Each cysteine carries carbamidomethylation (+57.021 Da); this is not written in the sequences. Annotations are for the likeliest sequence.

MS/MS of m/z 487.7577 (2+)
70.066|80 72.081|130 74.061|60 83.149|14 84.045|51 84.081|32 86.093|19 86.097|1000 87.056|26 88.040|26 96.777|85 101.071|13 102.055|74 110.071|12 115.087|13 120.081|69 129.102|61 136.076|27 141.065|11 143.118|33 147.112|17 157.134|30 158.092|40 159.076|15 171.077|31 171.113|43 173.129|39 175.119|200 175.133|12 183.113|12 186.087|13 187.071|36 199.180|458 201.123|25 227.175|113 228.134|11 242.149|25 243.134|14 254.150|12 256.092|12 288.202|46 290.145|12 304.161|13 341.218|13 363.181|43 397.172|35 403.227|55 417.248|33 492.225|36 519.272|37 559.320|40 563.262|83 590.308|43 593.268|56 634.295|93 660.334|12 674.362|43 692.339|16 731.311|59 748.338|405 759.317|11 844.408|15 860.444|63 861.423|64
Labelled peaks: y1 +R (175.12) | y2 +D (290.15) | y3 +L (403.23) | y4 +C (563.26) | y5 +A (634.30) | y6 +N (748.34) | y7 +L (861.42) | b2 +LL (227.18) | b3 +N (341.22) | y1-NH3 (158.09) | y6-NH3 (731.31) | a2 (199.18) | internal-NA (186.09) | internal-LN (228.13) | imm L/I (86.10) | imm N (87.06) | imm D (88.04)
Top hit: LLNACLDR
Confidence: high
Elemental formula: C40H71N13O13S | Precursor error: -0.7 ppm | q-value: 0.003 | Termini: one end was not made by the enzyme | Order not shown by the fragments: none

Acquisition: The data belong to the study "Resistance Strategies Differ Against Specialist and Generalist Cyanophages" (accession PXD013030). Sample conditions: organism: Synechococcus; treatment: cyanophage infection. Protease for the digest: trypsin. Spectra were recorded on Q Exactive using HCD fragmentation.